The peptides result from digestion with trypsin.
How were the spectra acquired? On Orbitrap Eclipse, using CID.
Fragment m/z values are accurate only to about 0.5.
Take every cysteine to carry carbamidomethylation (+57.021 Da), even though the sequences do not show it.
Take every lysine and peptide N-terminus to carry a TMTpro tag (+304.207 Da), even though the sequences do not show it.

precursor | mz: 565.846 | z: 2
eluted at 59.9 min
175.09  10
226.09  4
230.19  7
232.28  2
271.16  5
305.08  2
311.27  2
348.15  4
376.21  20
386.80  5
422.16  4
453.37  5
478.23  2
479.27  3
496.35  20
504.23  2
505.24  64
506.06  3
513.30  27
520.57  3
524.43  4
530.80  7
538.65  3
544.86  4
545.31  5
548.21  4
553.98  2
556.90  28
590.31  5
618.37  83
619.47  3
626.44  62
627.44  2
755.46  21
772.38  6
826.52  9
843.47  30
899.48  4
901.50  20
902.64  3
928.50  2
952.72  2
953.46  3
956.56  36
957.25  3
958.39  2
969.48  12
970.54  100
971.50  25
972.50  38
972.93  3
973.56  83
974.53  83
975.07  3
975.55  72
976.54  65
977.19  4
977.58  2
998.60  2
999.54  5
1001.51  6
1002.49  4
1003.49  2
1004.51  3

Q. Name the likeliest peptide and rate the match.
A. AEIPGALR (confidence 99%)

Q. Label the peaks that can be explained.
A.
- y(1)+, 175.09
- y(2)-NH3+, 271.16
- a(1)+, 348.15
- b(1)+, 376.21
- y(5)-NH3+, 496.35
- b(2)+, 505.24
- b(2)+ isotope, 506.06
- y(5)+, 513.30
- p-H2O++, 556.90
- a(3)+, 590.31
- b(3)+, 618.37
- b(3)+ isotope, 619.47
- y(6)+, 626.44
- y(6)+ isotope, 627.44
- y(7)+, 755.46
- b(5)+, 772.38
- b(6)+, 843.47
- b(7)+, 956.56

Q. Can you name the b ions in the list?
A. b1, b2, b3, b5, b6 and b7.

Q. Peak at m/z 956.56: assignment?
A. Ion b(7)+ is the peak at m/z 956.56: the first 7 residues (AEIPGAL), charge 1+.